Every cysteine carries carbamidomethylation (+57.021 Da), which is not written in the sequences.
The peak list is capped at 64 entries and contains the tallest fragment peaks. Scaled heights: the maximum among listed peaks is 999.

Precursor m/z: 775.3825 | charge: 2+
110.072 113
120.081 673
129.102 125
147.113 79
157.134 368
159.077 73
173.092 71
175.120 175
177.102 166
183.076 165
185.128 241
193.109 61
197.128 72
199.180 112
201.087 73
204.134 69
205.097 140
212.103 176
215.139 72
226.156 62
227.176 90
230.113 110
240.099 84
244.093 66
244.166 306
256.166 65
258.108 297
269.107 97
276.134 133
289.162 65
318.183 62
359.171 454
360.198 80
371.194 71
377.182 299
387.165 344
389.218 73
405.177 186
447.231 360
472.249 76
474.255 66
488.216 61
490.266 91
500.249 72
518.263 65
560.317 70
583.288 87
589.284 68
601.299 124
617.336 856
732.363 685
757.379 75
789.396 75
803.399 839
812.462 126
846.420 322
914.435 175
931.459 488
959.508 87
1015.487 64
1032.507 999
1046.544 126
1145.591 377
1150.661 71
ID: EAGFLTQADGISANR (confident, 99%)
Mods: none | Chemical formula: C65H104N20O24 | Mass error: -1.8 ppm | Protein: 3-hydroxyacyl-CoA dehydrogenase (MXAN_5136, Q1D233) | Organism: Myxococcus xanthus | Measured neutral mass: 1548.750 Da | Order taken from the database: E1-A2
Fragment annotation:
175.12: y1
289.16: y2
360.20: y3
447.23: y4
560.32: y5
617.34: y6
732.36: y7
803.40: y8
931.46: y9
1032.51: y10
1145.59: y11
201.09: b2
258.11: b3
405.18: b4
518.26: b5
914.44: y9-NH3
1015.49: y10-NH3
183.08: b2-H2O
240.10: b3-H2O
387.17: b4-H2O
500.25: b5-H2O
601.30: b6-H2O
173.09: a2
230.11: a3
377.18: a4
490.27: a5
159.08: internal SA
177.10: internal GF-CO
197.13: internal LT-H2O
205.10: internal GF
215.14: internal LT
244.09: internal ADG
276.13: internal AGF
318.18: internal GFL
389.22: internal AGFL
120.08: Imm-F
Likely co-fragmented peptide: AIADTTTTSADQTSLGSLDTEPK [z=3] - y1 147.11, b2 185.13, y2 244.17, b3 256.17, b4 371.19, y4 474.26, y5 589.28, y7 789.40, y8 846.42, y9 959.51

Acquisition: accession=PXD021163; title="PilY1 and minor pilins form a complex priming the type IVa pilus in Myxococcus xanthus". The material is from Myxococcus xanthus DK 1622. Sample conditions: strain: DK1622 derivative. Proteins were proteolysed with trypsin. The instrument was Q Exactive.